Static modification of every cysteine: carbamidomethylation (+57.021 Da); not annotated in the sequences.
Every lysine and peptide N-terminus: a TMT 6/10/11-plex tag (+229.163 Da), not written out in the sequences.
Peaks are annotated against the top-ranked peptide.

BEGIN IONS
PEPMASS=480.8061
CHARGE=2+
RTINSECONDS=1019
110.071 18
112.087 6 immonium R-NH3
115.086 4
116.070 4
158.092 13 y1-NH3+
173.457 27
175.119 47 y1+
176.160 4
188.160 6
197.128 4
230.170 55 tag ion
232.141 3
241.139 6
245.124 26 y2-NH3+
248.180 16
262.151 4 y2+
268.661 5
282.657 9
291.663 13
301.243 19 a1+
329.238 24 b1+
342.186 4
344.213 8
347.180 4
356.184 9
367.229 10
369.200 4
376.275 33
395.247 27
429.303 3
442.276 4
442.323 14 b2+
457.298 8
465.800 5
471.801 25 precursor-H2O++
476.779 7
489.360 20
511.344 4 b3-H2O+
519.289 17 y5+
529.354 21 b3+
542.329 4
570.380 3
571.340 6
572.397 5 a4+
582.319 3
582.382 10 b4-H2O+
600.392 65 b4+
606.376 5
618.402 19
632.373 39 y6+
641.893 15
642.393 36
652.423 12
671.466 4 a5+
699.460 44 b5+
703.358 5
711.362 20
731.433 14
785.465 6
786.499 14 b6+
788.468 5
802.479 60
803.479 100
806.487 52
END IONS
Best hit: VISAVSR
Certainty: near certain
Modified residues: only the fixed ones; Formula: C39[13C]4H78N11[15N]O12; Monoisotopic mass: 959.5967 Da; Precursor mass error: +1.0 ppm; Backbone bonds with an ion: 6 of 6; Source protein: Guanine nucleotide exchange factor VAV2 (VAV2, P52735); Protein positions: 108-114; Organism: Homo sapiens; Precursor neutral mass: 959.598 Da; Order not shown by the fragments: none

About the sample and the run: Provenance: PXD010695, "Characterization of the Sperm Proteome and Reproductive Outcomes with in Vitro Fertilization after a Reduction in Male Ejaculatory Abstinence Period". Biological source: Homo sapiens. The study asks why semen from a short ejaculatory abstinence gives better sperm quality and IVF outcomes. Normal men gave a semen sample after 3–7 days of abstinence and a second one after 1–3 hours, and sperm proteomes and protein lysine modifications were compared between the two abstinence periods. Experimental condition: material: sperm from semen; clinical group: normal. Cleavage enzyme: trypsin. Precursors were fragmented using HCD; instrument: Orbitrap Fusion.